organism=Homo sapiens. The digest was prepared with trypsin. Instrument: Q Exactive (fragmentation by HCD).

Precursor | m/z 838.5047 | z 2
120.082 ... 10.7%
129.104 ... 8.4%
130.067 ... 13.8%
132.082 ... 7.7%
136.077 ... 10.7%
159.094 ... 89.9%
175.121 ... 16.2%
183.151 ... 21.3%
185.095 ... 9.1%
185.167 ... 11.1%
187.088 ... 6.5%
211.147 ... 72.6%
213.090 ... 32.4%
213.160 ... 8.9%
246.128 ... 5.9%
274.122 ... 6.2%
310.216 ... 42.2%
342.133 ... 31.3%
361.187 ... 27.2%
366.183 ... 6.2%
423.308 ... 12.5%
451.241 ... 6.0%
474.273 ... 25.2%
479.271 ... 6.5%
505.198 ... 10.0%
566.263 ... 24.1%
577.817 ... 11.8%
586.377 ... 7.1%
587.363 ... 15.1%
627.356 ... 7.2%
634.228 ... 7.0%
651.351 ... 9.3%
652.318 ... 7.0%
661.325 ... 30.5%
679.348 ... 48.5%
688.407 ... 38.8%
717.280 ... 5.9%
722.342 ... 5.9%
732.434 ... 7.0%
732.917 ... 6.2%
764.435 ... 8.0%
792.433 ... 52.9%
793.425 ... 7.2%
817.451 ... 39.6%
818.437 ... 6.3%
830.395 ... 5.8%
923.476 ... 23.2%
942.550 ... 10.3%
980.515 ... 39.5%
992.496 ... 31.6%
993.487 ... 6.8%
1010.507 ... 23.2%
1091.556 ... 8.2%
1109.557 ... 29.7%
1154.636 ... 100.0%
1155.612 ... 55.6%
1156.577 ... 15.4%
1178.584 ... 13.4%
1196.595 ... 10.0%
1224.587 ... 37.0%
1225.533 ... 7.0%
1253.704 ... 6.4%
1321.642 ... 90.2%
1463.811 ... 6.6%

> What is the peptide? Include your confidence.
LVPLVPDLQDVAQLR [99%]

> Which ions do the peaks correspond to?
y1 (175.121) | a2 (185.167) | b2 (213.160) | b3 (310.216) | b4 (423.308) | y10(2+) (577.817) | y5 (586.377) | y11(2+) (627.356) | y13(2+) (732.434) | y8 (942.550) | y10 (1154.636) | y11 (1253.704)

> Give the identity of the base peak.
The peak at m/z 1154.636 belongs to y10, i.e. the last 10 residues (PDLQDVAQLR), charge 1+.

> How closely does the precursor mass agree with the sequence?
Taking 838.4907 as the calculated m/z, the error equals +16.7 ppm.